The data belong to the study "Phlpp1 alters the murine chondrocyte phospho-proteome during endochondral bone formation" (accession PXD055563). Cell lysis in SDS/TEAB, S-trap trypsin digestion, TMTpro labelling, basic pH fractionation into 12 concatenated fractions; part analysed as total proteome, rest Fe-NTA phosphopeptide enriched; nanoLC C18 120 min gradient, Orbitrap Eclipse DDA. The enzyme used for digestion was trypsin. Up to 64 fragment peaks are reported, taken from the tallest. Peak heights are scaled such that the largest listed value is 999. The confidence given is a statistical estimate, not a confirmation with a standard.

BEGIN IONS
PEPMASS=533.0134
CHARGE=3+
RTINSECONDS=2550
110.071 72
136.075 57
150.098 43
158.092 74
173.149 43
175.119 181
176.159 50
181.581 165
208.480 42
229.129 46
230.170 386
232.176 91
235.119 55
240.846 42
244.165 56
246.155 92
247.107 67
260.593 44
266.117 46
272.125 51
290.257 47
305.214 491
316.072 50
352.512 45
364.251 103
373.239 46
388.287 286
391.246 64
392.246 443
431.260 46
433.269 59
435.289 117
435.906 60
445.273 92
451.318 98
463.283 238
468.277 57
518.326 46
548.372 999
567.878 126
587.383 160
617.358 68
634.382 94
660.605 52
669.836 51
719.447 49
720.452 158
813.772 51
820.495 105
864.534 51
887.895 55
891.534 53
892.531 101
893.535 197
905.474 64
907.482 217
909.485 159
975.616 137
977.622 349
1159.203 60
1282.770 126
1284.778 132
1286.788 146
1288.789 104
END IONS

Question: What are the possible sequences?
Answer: (tmtpro)-SAPGK(tmtpro)PK(tmtpro)
Confidence: 95%
Other contenders: nothing close

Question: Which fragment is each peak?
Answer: 451.318 [y1+]; 548.372 [y2+]; 567.878 [y5++]; 392.246 [b1+]; 463.283 [b2+]; 617.358 [b4+]; 445.273 [b2-H2O+]; 364.251 [a1+]; 435.289 [a2+]; 587.383 [internal PGK(tmtpro)]; 305.214 [whole tag]